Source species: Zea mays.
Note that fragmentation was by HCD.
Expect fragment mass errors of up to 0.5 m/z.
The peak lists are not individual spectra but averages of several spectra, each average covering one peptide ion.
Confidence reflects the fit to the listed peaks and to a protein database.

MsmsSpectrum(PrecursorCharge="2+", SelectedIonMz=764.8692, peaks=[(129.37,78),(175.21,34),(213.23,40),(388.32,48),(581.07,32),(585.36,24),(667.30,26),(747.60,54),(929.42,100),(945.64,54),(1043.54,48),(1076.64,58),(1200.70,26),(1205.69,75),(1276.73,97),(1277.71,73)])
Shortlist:
1. DHAEMTDEIVQLK 99%
Molecular formula: C64H105N17O24S; Monoisotopic mass: 1527.7239 Da; Intensity explained: 61%
Explained peaks: 388.32: y3+; 945.64: y8+; 1076.64: y9+; 1205.69: y10+; 1276.73: y11+; 929.42: b8+; 667.30: b6-H2O+; 1277.71: y11+ isotope